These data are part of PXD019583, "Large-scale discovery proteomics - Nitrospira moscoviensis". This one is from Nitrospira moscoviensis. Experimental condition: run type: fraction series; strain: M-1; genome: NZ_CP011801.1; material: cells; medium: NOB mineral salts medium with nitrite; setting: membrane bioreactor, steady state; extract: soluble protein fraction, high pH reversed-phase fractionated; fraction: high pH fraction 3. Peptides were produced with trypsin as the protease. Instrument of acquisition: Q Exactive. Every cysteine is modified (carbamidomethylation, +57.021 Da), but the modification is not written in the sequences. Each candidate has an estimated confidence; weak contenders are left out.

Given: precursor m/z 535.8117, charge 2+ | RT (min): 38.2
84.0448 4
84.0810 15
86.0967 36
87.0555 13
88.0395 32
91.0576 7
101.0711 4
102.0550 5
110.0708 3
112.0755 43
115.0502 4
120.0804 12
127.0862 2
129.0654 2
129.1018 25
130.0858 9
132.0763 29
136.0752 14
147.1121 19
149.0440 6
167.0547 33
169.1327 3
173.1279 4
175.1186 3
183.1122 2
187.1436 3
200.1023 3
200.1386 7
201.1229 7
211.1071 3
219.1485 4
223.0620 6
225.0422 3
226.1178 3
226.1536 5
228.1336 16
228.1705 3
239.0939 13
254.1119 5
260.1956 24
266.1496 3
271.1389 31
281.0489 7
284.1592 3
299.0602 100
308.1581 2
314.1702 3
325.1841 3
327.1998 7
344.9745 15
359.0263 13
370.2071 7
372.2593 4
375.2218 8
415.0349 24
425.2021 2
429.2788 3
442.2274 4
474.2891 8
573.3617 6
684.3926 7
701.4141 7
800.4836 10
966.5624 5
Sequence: NK[Formyl]VQVVDLK
Confidence in the match: very likely, 85%
Alternative assignments: something unlisted [long shot, 15%]
Mods: formylation on K2; Chemical formula: C47H83N13O15; Precursor mass error: -4.0 ppm; Bond coverage: 7 of 8; Source protein: Glutamine synthetase (glnA, A0A0K2G9R8); Taxon: Nitrospira moscoviensis; Observed mass: 1069.609 Da; Stretches of unproven order: N1-K2
Labelled peaks: 86.0967 immonium L/I, 88.0395 immonium D, 271.1389 b2, 129.1018 y1-H2O, 260.1956 y2, 147.1121 y1, 84.0810 immonium K-NH3, 87.0555 a1, 800.4836 y7, 130.0858 y1-NH3, 375.2218 y3, 474.2891 y4, 370.2071 b3, 684.3926 y6-NH3, 327.1998 internal-VQV, 701.4141 y6, 573.3617 y5, 254.1119 b2-NH3, 442.2274 internal-QVVD, 101.0711 immonium Q, 84.0448 immonium Q-NH3, 314.1702 internal-VVD